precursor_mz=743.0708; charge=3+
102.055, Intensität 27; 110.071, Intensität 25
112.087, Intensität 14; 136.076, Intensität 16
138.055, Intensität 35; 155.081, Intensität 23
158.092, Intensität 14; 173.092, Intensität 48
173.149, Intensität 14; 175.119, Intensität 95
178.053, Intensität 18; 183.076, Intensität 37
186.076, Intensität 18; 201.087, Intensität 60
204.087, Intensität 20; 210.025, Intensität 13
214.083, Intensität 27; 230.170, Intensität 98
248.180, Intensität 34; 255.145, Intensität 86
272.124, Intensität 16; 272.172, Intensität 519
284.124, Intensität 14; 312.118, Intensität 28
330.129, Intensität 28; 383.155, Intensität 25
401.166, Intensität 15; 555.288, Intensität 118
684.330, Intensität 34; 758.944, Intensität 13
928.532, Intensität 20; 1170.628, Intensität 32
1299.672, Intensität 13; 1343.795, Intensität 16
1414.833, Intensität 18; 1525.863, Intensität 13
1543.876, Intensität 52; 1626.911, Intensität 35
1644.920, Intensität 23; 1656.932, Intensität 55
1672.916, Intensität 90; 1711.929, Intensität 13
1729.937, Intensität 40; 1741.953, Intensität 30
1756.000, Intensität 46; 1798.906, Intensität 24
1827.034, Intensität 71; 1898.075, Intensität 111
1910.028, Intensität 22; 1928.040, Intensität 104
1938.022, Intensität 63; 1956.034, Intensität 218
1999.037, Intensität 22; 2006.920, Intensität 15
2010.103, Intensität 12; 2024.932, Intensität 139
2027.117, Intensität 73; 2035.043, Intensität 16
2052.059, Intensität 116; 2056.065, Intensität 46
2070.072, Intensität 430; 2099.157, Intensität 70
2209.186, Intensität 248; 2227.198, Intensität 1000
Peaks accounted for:
175.119 y1
272.172 y2
555.288 y5
684.330 y6
1170.628 y8
1299.672 y9
1656.932 y10
1756.000 y11
1827.034 y12
1898.075 y13
2027.117 y14
201.087 b2
330.129 b3
401.166 b4
928.532 b7
1414.833 b9
1543.876 b10
1672.916 b11
1729.937 b12
1956.034 b14
158.092 y1-NH3
255.145 y2-NH3
2010.103 y14-NH3
183.076 b2-H2O
312.118 b3-H2O
383.155 b4-H2O
1525.863 b10-H2O
1711.929 b12-H2O
1938.022 b14-H2O
102.055 a1
173.092 a2
1644.920 a11
1928.040 a14
2227.198 p
155.081 internal GP
272.124 internal AEA
284.124 internal EGP
112.087 imm(R-NH3)
230.170 cleaved tag
ID: EAEAAVK[+229.1629]EK[+229.1629]EEGPEPR
Certainty: 0.99
Lower-ranked matches: n/a
Molecular formula: C90[13C]8H161N23[15N]2O33
Calculated monoisotopic mass: 2226.1898 Da
Error: +0.4 ppm
Matched intensity: 70%
Cleavages seen: 13 of 15
Taxon: Homo sapiens
Order not fixed by the main ion series: E1-A2, P13-E14

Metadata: Sample source (organism): Homo sapiens. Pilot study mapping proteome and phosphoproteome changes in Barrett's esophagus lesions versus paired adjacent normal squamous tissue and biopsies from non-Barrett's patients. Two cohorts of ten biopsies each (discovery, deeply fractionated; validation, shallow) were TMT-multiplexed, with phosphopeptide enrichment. The sample: material: esophageal biopsy; multiplexed: Barrett's esophagus, paired adjacent normal and non-Barrett's control biopsies. The proteins were cleaved with trypsin. Tandem mass spectra were obtained on Q Exactive HF-X. Multiply charged fragments may be listed at their singly charged m/z, since the data were charge-deconvoluted.